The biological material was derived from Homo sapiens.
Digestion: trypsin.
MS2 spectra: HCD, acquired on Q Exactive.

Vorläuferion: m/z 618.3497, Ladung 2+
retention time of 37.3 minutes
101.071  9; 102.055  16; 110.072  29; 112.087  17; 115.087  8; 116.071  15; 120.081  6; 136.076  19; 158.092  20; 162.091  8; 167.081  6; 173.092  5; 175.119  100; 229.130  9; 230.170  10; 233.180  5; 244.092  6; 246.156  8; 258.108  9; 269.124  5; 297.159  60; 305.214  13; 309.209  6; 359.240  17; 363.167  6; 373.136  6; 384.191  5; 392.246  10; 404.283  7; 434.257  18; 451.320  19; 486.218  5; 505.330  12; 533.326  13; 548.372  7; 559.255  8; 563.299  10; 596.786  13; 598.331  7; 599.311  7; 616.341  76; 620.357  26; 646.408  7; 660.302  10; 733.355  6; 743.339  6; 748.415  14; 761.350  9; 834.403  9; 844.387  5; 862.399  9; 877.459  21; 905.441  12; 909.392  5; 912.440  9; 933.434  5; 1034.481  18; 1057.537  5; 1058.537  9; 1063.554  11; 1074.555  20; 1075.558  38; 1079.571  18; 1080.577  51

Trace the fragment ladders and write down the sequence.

At charge 2+, a precursor m/z of 618.3497 gives a neutral mass of 1234.685 Da.

The y ladder begins at 19.018 (water plus a proton) and is read from the C-terminus:
y1 175.119: +156.101 = R
y2 246.156: +71.037 = A
y3 359.240: +113.084 = L/I
y5 616.341: +257.101 = a gap consistent with A + W, or C(+57.02) + P, or E + Q
Between the last y ion and the whole peptide (MH+): 619.35 = unidentified residues

Series: b; read from: N-terminus; start: a proton (1.007):
b1 392.246: +391.239 = S with the terminal +304.21
b2 505.330: +113.084 = L/I
b3 620.357: +115.027 = D
b4 748.415: +128.058 = Q
b5 877.459: +129.044 = E
Last b ion to whole peptide (MH+, less water): 340.22 = unidentified residues

The peptide matched here is (+304.21)-SLDQEIAR; its mass is calculated as 1234.684 Da. Note that the steps do not separate L from I.

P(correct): 99%
Annotated peaks: 175.12 y1, 246.16 y2, 359.24 y3, 616.34 y5, 392.25 b1, 505.33 b2, 620.36 b3, 748.42 b4, 877.46 b5, 158.09 y1-NH3, 229.13 y2-NH3, 598.33 y5-H2O, 599.31 y5-NH3, 373.14 internal DQE, 486.22 internal LDQE, 101.07 Q immonium, 102.06 E immonium, 112.09 R-NH3 immonium, 305.21 intact tag